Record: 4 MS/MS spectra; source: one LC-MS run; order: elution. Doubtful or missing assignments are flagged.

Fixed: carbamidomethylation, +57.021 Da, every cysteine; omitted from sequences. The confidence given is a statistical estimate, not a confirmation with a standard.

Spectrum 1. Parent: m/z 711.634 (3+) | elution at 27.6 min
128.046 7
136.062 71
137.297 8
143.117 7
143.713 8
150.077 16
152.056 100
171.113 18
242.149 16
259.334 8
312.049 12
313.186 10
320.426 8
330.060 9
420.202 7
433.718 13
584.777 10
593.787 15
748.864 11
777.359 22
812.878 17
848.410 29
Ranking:
* VAAAAGSGPS[Phospho]PPGS[Phospho]PGHDRER, 0.70
* VAAAAGS[Phospho]GPSPPGS[Phospho]PGHDRER, 0.15
Taxon: Homo sapiens
Measured neutral mass: 2131.880 Da
Ions assigned for the leading candidate: 143.117 is a2, 171.113 is b2, 242.149 is b3, 313.186 is b4, 433.718 is y7 2+, 593.787 is y11-H3PO4 2+, 848.410 is b11-H3PO4

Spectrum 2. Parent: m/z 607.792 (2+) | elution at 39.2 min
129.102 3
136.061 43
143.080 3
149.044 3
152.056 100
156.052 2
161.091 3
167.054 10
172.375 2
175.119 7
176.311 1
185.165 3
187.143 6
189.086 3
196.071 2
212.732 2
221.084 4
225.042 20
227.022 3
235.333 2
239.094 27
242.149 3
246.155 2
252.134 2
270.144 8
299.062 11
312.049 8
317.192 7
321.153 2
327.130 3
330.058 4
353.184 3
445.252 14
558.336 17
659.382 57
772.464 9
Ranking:
* TSS[Phospho]SITLQAAR, 0.65
* TSSS[Phospho]ITLQAAR, 0.25
Taxon: Homo sapiens
Measured neutral mass: 1213.569 Da
Ions assigned for the leading candidate: 161.091 is a2, 175.119 is y1, 189.086 is b2, 246.155 is y2, 317.192 is y3, 445.252 is y4, 558.336 is y5, 659.382 is y6, 772.464 is y7

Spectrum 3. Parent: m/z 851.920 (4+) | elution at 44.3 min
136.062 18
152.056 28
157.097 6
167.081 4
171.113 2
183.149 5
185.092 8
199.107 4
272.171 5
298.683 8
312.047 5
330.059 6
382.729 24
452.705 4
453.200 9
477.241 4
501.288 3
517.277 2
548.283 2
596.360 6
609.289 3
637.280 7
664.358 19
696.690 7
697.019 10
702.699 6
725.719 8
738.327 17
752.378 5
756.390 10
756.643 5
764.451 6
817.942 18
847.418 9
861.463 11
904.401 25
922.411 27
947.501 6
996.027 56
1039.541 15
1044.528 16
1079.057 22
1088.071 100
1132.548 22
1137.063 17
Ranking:
* TPSPPEEPSPLPSPTASPNHTLAPAS[Phospho]PAPARPR, 0.85
Taxon: Homo sapiens
Measured neutral mass: 3403.651 Da
Ions assigned: 157.097 is int PS-CO, 167.081 is int PS-H2O, 171.113 is a2, 185.092 is int PS, 199.107 is b2, 272.171 is y2, 298.683 is y5 2+, 382.729 is y7 2+, 453.200 is int PPEE, 501.288 is y10-H3PO4 2+, 596.360 is y5, 609.289 is b6, 637.280 is int PSPPEE, 697.019 is y20 3+, 738.327 is b7, 752.378 is y14-H2O 2+, 764.451 is y7, 817.942 is y16-H3PO4 2+, 847.418 is prec-H2O 4+, 861.463 is y17-H3PO4 2+, 904.401 is b9-H2O, 922.411 is b9, 947.501 is y19-H3PO4 2+, 996.027 is y20-H3PO4 2+, 1039.541 is y21-H3PO4 2+, 1088.071 is y22-H3PO4 2+, 1132.548 is b11, 1137.063 is y22 2+

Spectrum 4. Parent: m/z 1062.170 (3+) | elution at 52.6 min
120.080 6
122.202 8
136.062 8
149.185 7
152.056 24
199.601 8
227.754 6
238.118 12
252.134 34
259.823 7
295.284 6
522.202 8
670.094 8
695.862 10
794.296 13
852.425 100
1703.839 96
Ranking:
* ATT[Phospho]PASTANSDVATIPTDTPLKEENEGFVK, 0.30
* ATTPASTANS[Phospho]DVATIPTDTPLKEENEGFVK, 0.10
* ATTPAS[Phospho]TANSDVATIPTDTPLKEENEGFVK, 0.10
* AT[Phospho]TPASTANSDVATIPTDTPLKEENEGFVK, 0.05
Measured neutral mass: 3183.488 Da
Ions assigned for the leading candidate: 120.080 is imm. F, 522.202 is b5, 695.862 is y12 2+, 852.425 is y15 2+, 1703.839 is y15

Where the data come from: The material is from Homo sapiens. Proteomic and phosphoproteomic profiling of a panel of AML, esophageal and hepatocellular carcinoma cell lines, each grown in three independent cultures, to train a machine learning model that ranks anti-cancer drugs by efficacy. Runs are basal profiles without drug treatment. Experimental condition: material: cancer cell line. Protease: trypsin. Source instrument: Q Exactive Plus.